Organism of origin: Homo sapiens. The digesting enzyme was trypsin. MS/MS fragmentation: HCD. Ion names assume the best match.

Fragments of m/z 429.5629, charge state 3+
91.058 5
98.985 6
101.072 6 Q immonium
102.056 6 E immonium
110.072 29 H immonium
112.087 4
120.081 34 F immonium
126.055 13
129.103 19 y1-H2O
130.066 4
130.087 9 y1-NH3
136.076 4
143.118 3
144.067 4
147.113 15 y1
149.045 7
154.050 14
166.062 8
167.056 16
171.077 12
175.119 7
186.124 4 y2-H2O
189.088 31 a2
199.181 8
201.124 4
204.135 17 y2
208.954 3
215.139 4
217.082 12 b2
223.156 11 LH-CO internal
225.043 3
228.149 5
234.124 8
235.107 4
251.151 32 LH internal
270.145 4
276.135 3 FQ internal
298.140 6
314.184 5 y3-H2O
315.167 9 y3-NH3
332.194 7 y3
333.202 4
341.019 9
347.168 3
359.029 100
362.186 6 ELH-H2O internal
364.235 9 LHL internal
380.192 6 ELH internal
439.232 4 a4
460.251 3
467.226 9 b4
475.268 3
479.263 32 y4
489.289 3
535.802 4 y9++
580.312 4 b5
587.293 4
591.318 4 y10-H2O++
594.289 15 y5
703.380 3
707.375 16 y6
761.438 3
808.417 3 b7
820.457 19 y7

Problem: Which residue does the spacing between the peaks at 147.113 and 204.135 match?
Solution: The distance between the peaks is 57.022, which fits the residue mass of glycine (G), 57.021.

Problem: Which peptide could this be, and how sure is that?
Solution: SELHLLDFQGK [0.99]

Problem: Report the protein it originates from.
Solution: Probable U3 small nucleolar RNA-associated protein 11 (UTP11, Q9Y3A2), residues 121 to 131.

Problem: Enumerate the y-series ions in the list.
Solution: y1, y2, y3, y4, y5, y6, y7 and y9.

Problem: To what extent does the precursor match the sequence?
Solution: m/z calculated: 429.5628. Resulting error: +0.2 ppm.